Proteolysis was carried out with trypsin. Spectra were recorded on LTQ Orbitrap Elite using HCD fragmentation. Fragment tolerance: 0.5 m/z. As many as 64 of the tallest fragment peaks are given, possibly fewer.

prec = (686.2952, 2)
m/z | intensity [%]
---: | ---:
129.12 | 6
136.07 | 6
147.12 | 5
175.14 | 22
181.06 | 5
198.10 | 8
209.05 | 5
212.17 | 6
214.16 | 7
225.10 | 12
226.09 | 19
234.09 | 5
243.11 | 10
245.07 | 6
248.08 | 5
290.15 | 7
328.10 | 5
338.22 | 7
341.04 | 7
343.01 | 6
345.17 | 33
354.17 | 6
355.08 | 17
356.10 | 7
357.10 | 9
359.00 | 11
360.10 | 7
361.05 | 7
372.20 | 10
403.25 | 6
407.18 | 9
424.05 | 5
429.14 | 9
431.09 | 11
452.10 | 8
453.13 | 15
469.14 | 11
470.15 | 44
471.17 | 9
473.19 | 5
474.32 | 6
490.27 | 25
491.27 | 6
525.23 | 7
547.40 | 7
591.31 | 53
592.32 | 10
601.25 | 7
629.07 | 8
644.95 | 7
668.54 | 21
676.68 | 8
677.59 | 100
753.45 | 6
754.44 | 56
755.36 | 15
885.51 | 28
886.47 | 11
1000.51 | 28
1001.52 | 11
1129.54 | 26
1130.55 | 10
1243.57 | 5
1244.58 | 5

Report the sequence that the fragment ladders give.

The neutral mass is 1370.576 Da for the 2+ precursor at m/z 686.2952.

For the y series, read from the C-terminus and start from water plus a proton (19.018):
y1 175.14: +156.12 = R
y2 290.15: +115.01 = D
y3 403.25: +113.10 = L/I
y4 490.27: +87.02 = S
y5 591.31: +101.04 = T
y6 754.44: +163.13 = Y
y7 885.51: +131.07 = M
y8 1000.51: +115.00 = D
y9 1129.54: +129.03 = E
y10 1243.57: +114.03 = N
Final y -> MH+: 128.01 = K/Q

The b ions, taken from the N-terminus, build up from a proton (1.007):
b2 243.11: +242.10 = a mass that would fit E + L/I, or K/Q + N
b3 372.20: +129.09 = E

The peptide that matches is QNEDMYTSIDR, with a calculated mass of 1370.577 Da. The ladders do not distinguish L from I or K from Q.

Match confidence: very strong
Peak identities: {"175.14": "y1 +R", "290.15": "y2 +D", "403.25": "y3 +I", "490.27": "y4 +S", "591.31": "y5 +T", "754.44": "y6 +Y", "885.51": "y7 +M", "1000.51": "y8 +D", "1129.54": "y9 +E", "1243.57": "y10 +N", "243.11": "b2 +QN", "372.20": "b3 +E", "473.19": "y4-NH3", "225.10": "b2-H2O", "226.09": "b2-NH3", "354.17": "b3-H2O", "355.08": "b3-NH3", "469.14": "b4-H2O", "470.15": "b4-NH3", "601.25": "b5-NH3", "677.59": "prec-H2O(2+)", "136.07": "immonium Y", "471.17": "b4-NH3+i", "491.27": "y4+i", "592.32": "y5+i", "755.36": "y6+i", "886.47": "y7+i", "1001.52": "y8+i", "1130.55": "y9+i"}